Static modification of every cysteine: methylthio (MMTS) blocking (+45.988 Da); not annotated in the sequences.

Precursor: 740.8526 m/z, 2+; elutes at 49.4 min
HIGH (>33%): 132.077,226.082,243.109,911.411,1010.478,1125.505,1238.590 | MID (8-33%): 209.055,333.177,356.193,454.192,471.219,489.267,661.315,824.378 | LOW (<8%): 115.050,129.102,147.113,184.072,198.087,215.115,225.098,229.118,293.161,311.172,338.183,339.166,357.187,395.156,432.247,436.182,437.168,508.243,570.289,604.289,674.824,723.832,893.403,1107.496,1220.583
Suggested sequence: NQLDVSYGDGVGEK
Certainty: 0.99
Formula: C62H97N17O25
Precursor error: +4.4 ppm
Share of listed intensity explained: 85%
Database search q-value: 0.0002
From protein: Kynurenine formamidase (Afmid, M0RC77)
Taxon: Rattus norvegicus
Neutral mass: 1479.691 Da
Stretches of unproven order: N1-Q2, G12-E13
Annotation: 129.102 [y(1)-18], 147.113 [y(1)], 215.115 [a(2)], 225.098 [b(2)-18], 226.082 [b(2)-17], 229.118 [LD internal], 243.109 [b(2)], 333.177 [y(3)], 338.183 [b(3)-18], 339.166 [b(3)-17], 356.193 [b(3)], 432.247 [y(4)], 454.192 [b(4)-17], 471.219 [b(4)], 489.267 [y(5)], 570.289 [b(5)], 604.289 [y(6)], 661.315 [y(7)], 674.824 [y(13)-18^2], 824.378 [y(8)], 893.403 [y(9)-18], 911.411 [y(9)], 1010.478 [y(10)], 1107.496 [y(11)-18], 1125.505 [y(11)], 1220.583 [y(12)-18], 1238.590 [y(12)]

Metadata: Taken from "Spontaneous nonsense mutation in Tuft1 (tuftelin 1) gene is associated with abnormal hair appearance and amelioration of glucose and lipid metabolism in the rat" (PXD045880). The sample was prepared from Rattus norvegicus. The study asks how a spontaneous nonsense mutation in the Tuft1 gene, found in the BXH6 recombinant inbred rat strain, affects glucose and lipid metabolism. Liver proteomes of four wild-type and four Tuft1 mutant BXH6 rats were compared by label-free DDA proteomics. Conditions of this sample: strain: BXH6 recombinant inbred; material: liver; genotype: wild type. Digestion of the proteins employed trypsin. Instrument: Orbitrap Exploris 480; fragmentation: HCD.